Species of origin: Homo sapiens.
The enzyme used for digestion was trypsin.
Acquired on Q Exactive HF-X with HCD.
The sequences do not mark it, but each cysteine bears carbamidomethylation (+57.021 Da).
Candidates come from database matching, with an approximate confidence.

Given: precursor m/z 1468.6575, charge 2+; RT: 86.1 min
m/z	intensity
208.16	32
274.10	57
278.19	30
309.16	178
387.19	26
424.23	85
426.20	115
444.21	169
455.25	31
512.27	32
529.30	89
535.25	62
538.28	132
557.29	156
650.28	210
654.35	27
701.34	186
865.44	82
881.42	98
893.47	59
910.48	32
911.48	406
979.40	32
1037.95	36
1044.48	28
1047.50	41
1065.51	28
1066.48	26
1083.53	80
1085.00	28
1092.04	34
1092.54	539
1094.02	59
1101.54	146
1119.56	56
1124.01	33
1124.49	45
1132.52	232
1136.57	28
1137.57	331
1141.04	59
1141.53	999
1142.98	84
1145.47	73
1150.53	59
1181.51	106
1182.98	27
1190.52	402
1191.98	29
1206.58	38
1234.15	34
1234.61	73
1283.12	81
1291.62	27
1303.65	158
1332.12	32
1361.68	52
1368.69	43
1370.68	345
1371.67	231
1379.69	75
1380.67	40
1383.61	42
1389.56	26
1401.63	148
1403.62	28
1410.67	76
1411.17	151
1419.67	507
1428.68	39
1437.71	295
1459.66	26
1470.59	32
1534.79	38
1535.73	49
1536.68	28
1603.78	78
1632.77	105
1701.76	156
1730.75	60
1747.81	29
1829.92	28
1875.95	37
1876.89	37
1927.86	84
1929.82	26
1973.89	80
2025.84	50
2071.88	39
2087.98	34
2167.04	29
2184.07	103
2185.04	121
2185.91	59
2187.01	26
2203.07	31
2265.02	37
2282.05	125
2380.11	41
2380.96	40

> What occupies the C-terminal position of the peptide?
It is lysine (K).

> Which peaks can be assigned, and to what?
y2+ +GK[+4.0251] 208.16 | y4+ +SE 424.23 | y5+ +N 538.28 | y6+ +Y 701.34 | y8+ +PI 911.48 | y10+ +PE 1137.57 | y12+ +PS[+79.9663] 1401.63 | y14+ +R[+6.0201]S[+79.9663] 1730.75 | y17+ +PED 2071.88 | y18+ +N 2185.91 | y20++ +PP 1190.52 | y23++ +LGI 1332.12 | b3+ +TGD 274.10 | b4+ +L 387.19 | b5+ +G 444.21 | b6+ +I 557.29 | b7+ +P 654.35 | b9+ +PN 865.44 | b13+ 1368.69 | b18+ 2025.84 | y8-H2O+ 893.47 | y10-H2O+ 1119.56 | y12-H3PO4+ 1303.65 | y12-H2O+ 1383.61 | y15-H3PO4+ 1747.81 | y16-NH3++ 979.40 | y17-H3PO4+ 1973.89 | y20-H3PO4+ 2282.05 | y20-H3PO4++ 1141.53 | y20-H2O++ 1181.51 | y23-H3PO4++ 1283.12 | b5-H2O+ 426.20 | b14-H3PO4+ 1437.71 | b16-H3PO4+ 1701.76 | b18-H3PO4+ 1927.86 | a6+ 529.30 | precursor-H3PO4++ 1419.67 | precursor-H2O++ 1459.66 | int(PPN) 309.16 | int(PPNPE) 535.25 | int(PPNPED) 650.28

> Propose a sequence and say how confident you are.
TGDLGIPPNPEDR[+6.0201]S[+79.9663]PS[+79.9663]PEPIYNSEGK[+4.0251]
Estimated confidence: 99%

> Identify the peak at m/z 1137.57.
You are looking at y10+ at m/z 1137.57, which corresponds to the last 10 residues (PEPIYNSEGK), charge 1+.